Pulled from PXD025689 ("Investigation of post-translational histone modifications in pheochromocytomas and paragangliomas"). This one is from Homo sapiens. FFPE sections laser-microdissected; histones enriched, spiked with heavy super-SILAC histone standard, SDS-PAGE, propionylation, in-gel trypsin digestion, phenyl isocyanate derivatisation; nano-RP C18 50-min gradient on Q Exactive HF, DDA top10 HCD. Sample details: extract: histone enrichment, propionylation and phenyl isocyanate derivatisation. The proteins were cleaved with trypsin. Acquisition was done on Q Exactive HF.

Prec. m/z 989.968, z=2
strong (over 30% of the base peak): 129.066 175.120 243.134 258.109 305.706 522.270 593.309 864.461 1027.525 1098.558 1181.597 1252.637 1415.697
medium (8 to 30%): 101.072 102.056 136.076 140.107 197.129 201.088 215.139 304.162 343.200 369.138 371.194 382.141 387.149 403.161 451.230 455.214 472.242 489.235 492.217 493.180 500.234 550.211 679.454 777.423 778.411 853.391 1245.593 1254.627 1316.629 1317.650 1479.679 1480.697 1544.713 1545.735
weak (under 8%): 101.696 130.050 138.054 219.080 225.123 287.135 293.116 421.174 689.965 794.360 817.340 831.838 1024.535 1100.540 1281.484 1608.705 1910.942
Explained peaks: [(101.072, "a2"), (102.056, "imm(E)"), (129.066, "b2"), (136.076, "imm(Y)"), (175.120, "y1"), (201.088, "internal-AE"), (215.139, "internal-EI-CO"), (219.080, "internal-AM(ox)"), (225.123, "internal-EI-H2O"), (243.134, "internal-EI"), (258.109, "b3"), (287.135, "y2-NH3"), (304.162, "y2"), (343.200, "a4"), (371.194, "b4"), (382.141, "internal-YAM(ox)"), (451.230, "y3"), (472.242, "a5"), (500.234, "b5"), (522.270, "y4"), (593.309, "y5"), (777.423, "y6"), (864.461, "y7"), (1027.525, "y8"), (1098.558, "y9"), (1181.597, "y10-CH4SO"), (1245.593, "y10"), (1252.637, "y11-CH4SO"), (1316.629, "y11"), (1415.697, "y12-CH4SO"), (1479.679, "y12"), (1608.705, "y13")]
Call: GAEIEYAM(ox)AYSK(prop)AAFER (good)
Modifications: oxidation on M8 and propionylation on K12; Formula: C88H131N21O29S; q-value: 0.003; From protein: Myeloid-derived growth factor (MYDGF, Q969H8); Organism: Homo sapiens; Precursor neutral mass: 1977.921 Da; Stretches of unproven order: G1-A2